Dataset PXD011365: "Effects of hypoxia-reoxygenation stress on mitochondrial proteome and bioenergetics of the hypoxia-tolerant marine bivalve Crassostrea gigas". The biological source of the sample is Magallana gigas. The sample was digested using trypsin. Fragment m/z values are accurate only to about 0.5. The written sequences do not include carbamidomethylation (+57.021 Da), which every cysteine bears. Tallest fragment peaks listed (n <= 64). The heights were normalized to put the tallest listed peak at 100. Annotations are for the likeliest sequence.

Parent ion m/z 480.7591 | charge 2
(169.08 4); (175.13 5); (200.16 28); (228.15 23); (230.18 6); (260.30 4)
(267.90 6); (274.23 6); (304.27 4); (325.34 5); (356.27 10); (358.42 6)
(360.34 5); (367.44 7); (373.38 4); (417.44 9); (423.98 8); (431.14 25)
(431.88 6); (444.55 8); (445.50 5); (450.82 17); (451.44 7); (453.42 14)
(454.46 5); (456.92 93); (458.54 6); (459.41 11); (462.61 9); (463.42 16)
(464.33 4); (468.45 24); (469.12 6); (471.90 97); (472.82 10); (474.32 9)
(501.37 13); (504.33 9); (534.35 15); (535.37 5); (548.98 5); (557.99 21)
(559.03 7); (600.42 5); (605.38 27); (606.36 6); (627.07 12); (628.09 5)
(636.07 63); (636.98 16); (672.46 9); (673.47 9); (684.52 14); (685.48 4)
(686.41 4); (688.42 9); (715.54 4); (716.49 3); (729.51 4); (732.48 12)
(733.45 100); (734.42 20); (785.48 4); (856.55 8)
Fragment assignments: 175.13 y1 +R, 304.27 y2 +E, 417.44 y3 +L, 504.33 y4 +S, 605.38 y5 +T, 733.45 y6 +Q, 423.98 y7^2 +I, 228.15 b2 +NI, 356.27 b3 +Q, 200.16 a2, 471.90 precursor-18^2, 606.36 y5 iso1, 734.42 y6 iso1
Candidates:
1. NIQTSLER: 0.99
Mods: none; Theoretical neutral mass: 959.5036 Da; Precursor mass error: +0.0 ppm; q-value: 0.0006; Order not fixed by the main ion series: none